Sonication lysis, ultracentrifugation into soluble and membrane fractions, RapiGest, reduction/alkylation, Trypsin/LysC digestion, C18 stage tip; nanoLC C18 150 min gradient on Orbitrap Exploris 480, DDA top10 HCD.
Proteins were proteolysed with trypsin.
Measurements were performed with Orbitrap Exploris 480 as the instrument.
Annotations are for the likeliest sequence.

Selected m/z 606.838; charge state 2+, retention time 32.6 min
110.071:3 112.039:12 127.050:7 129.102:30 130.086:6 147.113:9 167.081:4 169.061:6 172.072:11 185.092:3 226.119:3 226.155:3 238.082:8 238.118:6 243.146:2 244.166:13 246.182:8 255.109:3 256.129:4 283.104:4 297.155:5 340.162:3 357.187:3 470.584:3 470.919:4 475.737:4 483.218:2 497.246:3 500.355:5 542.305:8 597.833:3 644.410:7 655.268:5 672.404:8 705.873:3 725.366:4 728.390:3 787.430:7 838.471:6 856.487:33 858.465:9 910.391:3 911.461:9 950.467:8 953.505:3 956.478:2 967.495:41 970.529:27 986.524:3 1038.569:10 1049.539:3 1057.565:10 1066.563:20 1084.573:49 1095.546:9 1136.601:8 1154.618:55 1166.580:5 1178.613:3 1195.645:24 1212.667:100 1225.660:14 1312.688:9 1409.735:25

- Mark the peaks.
  129.102,y1-H2O
130.086,y1-NH3
147.113,y1
226.119,b2-NH3
243.146,b2
246.182,y2
340.162,b3-NH3
357.187,b3
475.737,b8-NH3++
597.833,parent-H2O++
644.410,y5
725.366,b6
838.471,y7-H2O
856.487,y7
950.467,b8-NH3
953.505,y8-NH3
967.495,b8
970.529,y8
1038.569,a9
1049.539,b9-NH3
1066.563,b9
1084.573,y9
1212.667,parent

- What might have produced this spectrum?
  KNNPDRLEVK, 0.99